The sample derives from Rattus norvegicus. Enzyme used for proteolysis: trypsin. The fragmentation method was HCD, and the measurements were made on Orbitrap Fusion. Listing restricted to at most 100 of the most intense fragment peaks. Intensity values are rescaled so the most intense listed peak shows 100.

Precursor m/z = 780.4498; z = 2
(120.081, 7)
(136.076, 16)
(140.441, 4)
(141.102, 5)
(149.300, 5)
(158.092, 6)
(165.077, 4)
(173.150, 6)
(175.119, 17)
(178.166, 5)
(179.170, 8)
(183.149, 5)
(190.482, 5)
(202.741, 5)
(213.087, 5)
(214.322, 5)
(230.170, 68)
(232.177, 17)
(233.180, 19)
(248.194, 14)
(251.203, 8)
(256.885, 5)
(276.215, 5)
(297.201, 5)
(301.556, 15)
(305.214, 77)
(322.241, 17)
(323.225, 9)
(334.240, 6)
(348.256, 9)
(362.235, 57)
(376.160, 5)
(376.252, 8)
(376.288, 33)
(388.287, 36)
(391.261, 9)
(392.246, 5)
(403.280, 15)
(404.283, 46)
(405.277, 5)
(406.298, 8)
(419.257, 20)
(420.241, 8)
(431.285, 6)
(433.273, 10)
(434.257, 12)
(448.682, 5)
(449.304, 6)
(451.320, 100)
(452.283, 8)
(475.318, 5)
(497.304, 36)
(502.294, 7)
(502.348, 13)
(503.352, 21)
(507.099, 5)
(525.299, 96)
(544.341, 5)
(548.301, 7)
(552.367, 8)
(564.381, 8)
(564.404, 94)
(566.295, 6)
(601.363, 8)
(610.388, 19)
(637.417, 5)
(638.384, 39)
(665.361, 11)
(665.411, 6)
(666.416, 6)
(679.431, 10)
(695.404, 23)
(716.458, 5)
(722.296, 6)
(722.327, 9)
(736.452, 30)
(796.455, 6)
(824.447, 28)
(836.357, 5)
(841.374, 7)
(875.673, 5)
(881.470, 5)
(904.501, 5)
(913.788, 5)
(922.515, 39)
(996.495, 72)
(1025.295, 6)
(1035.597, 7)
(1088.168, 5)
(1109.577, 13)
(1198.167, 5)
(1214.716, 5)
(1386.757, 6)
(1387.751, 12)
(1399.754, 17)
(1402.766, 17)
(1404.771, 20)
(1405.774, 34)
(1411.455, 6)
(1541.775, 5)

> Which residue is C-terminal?
Lysine, i.e. K.

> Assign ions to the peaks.
451.320: y1
525.299: b2
564.404: y2
305.214: whole tag
996.495: b7
362.235: b1
638.384: b3
922.515: y6
497.304: a2
736.452: y4
824.447: b5
695.404: b4
610.388: a3
136.076: imm Y
1109.577: b8
679.431: y3
1035.597: y7
796.455: a5
334.240: a1
881.470: b6
904.501: y6-H2O

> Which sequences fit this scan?
1. [TMTpro]-GYIGEGDIK[TMTpro] (high, 99%)

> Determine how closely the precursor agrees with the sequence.
Since the calculated m/z is 780.4499, the error works out to -0.1 ppm.

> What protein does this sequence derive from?
Acyl-coenzyme A thioesterase 8 (Acot8, Q8VHK0), residues 214 to 222.